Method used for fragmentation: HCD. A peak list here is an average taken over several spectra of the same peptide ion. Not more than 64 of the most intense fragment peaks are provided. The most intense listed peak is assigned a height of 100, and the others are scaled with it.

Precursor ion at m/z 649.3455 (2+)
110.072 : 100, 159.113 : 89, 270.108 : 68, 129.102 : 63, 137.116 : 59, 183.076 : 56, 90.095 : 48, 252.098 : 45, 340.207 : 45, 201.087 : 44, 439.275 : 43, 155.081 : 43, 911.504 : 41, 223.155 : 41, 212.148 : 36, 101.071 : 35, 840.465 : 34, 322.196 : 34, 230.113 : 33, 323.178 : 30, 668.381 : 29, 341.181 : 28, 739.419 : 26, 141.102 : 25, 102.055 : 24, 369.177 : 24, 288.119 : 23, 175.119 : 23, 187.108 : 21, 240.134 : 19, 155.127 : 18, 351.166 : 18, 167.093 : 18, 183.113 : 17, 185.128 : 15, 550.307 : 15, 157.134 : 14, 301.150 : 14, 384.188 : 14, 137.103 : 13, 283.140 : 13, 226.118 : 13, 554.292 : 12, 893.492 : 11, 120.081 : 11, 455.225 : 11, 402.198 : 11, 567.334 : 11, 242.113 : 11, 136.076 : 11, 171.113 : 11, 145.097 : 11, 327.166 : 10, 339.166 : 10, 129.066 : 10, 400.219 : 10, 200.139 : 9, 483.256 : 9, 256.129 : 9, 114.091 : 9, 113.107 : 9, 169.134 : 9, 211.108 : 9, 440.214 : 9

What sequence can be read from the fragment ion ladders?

The precursor appears at m/z 649.3455 with charge 2+; its neutral mass is 1296.676 Da.

The y ions, taken from the C-terminus, build up from water plus a proton (19.018):
y1 155.127: +136.109 = K(+8.01)
y2 212.148: +57.021 = G
y3 340.207: +128.059 = Q
y4 439.275: +99.068 = V
y5 567.334: +128.059 = Q
y6 668.381: +101.047 = T
y7 739.419: +71.038 = A
y8 840.465: +101.046 = T
y9 911.504: +71.039 = A
Step from the final y ion to the whole peptide (MH+): 386.18 = residues not identified by this step

Stepping through the b ions from the N-terminus, beginning from a proton (1.007):
b2 201.087: +200.080 = a gap consistent with A + E, or C + P
b3 288.119: +87.032 = S

Across the two ladders, b 288.119 to the complement of y 911.504: 99.07 = V

Putting the steps together: (200.080 Da)SVATATQVQGK[+8.0142]. This is not a full sequence.

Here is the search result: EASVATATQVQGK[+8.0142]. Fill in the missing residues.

The gap of 200.080 is EA, calculated 200.080.
Whole peptide: calculated 1296.676 Da, measured 1296.676.

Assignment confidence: confident
Identified fragments: {"Q immonium": 101.071, "a1": 102.055, "y1-H2O": 137.116, "y1": 155.127, "b2-H2O": 183.076, "b2": 201.087, "y2": 212.148, "b3-H2O": 270.108, "int(ATQ-H2O)": 283.140, "b3": 288.119, "int(ATQ)": 301.150, "y3-H2O": 322.196, "y3-NH3": 323.178, "y3": 340.207, "b4-H2O": 369.177, "int(ATQV)": 400.219, "int(TATQ)": 402.198, "y4": 439.275, "b5-H2O": 440.214, "y5-NH3": 550.307, "y5": 567.334, "y6": 668.381, "y7": 739.419, "y8": 840.465, "y9-H2O": 893.492, "y9": 911.504}